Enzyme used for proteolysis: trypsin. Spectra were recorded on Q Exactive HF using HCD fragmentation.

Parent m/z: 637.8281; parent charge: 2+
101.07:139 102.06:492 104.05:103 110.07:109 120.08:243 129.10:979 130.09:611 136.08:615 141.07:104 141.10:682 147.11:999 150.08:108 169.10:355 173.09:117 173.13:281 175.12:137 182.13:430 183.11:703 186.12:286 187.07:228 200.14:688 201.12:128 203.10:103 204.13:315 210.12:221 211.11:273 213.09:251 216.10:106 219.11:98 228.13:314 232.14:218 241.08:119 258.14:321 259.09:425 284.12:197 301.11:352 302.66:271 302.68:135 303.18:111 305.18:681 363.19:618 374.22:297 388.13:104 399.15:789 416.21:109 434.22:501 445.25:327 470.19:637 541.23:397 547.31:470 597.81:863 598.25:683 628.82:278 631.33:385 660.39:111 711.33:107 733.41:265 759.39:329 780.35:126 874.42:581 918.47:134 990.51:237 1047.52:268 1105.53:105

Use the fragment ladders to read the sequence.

Precursor at m/z 637.8281 and 2+, hence neutral mass 1273.642 Da.

Series: y; read from: C-terminus; start: water plus a proton (19.018):
y1 147.11: +128.09 = K
y2 204.13: +57.02 = G
y3 305.18: +101.05 = T
y4 434.22: +129.04 = E
y5 547.31: +113.09 = L/I
y6 660.39: +113.08 = L/I
y8 918.47: +258.08 = maybe E + E
y9 1047.52: +129.05 = E
Beyond the last y ion, up to the whole peptide (MH+): 227.13 = a gap that could be A + R, or L/I + N, or Q + V

These singly charged ions give only part of the sequence: <227.13>E<258.08>LLETGK. L is written for L/I.

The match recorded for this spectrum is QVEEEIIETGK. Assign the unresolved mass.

227.13 Da is QV, whose residues add up to 227.127.
258.08 Da is EE, whose residues add up to 258.085.
Whole peptide: calculated 1273.640 Da, measured 1273.642.

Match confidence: high, 99%
What each peak is: 147.11 (y1+); 204.13 (y2+); 305.18 (y3+); 434.22 (y4+); 547.31 (y5+); 660.39 (y6+); 918.47 (y8+); 1047.52 (y9+); 228.13 (b2+); 129.10 (y1-H2O+); 130.09 (y1-NH3+); 186.12 (y2-H2O+); 416.21 (y4-H2O+); 210.12 (b2-H2O+); 211.11 (b2-NH3+); 101.07 (a1+); 200.14 (a2+); 628.82 (parent-H2O++); 388.13 (internal EEE); 102.06 (imm(E))